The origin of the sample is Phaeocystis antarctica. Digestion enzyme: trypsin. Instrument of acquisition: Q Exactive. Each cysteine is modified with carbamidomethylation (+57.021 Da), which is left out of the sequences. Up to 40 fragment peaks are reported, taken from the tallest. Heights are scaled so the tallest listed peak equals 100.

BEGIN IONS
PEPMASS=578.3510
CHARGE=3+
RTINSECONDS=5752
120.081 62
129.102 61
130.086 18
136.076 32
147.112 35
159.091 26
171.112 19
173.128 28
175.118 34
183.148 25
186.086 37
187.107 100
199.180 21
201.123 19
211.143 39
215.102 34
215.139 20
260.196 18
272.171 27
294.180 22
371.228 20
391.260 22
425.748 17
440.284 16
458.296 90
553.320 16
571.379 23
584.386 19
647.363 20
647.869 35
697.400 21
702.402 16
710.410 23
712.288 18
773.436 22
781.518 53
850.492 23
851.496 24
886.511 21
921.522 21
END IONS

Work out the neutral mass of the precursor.
Subtract 1.00728 from the m/z and multiply the result by 3: 1732.031 Da.

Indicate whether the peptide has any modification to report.
No, there is none to report.

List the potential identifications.
LKEPEILEPLIPTIK
ID confidence: 99%

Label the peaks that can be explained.
y1-18: 129.102
y1-17: 130.086
y1: 147.112
y2: 260.196
b3: 371.228
y7^2: 391.260
y4-18: 440.284
y4: 458.296
y5: 571.379
b6: 710.410
y7: 781.518

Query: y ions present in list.
y1, y2, y4, y5 and y7.

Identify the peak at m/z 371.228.
m/z 371.228 is labelled b3, which refers to the first 3 residues (LKE), charge 1+.

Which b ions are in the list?
b3 and b6.

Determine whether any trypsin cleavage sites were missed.
1 missed, following K2.